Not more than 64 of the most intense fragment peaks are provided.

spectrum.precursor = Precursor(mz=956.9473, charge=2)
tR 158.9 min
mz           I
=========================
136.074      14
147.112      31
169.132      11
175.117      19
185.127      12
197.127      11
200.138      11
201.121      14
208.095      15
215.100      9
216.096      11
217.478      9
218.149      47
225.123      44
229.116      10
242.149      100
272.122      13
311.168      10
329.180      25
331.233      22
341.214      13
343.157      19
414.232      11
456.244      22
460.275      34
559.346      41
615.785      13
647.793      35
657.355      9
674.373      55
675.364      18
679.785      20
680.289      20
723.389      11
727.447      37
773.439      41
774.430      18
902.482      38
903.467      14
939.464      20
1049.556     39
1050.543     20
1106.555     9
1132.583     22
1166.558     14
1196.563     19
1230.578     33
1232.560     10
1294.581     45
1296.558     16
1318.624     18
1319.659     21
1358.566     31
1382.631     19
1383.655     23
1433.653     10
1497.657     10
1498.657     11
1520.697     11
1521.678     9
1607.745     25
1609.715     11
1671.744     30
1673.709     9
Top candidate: LQSSDGEM(+15.99)FEVDVEIAK
Assignment confidence: 99%
Precursor mass error: +1.5 ppm
Intensity explained: 53%
Bonds covered: 14 of 16
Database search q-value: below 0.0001
Protein: S-phase kinase-associated protein 1 (skp1, Q6PBY8)
Interpreted peaks: 147.112 (y1+) | 218.149 (y2+) | 331.233 (y3+) | 460.275 (y4+) | 559.346 (y5+) | 674.373 (y6+) | 773.439 (y7+) | 902.482 (y8+) | 1049.556 (y9+) | 1196.563 (y10+) | 1382.631 (y12+) | 1497.657 (y13+) | 1671.744 (y15+) | 242.149 (b2+) | 329.180 (b3+) | 200.138 (y2-H2O+) | 201.121 (y2-NH3+) | 657.355 (y6-NH3+) | 1132.583 (y10-CH4SO+) | 1607.745 (y15-CH4SO+) | 225.123 (b2-NH3+) | 311.168 (b3-H2O+) | 185.127 (IA internal) | 215.100 (VD internal) | 216.096 (QS internal) | 229.116 (EV internal) | 1498.657 (y13+ isotope)

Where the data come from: The sample analysed here came from Danio rerio. Recorded for this sample: material: whole brain homogenate. Proteolytic enzyme: trypsin. Instrument: Q Exactive.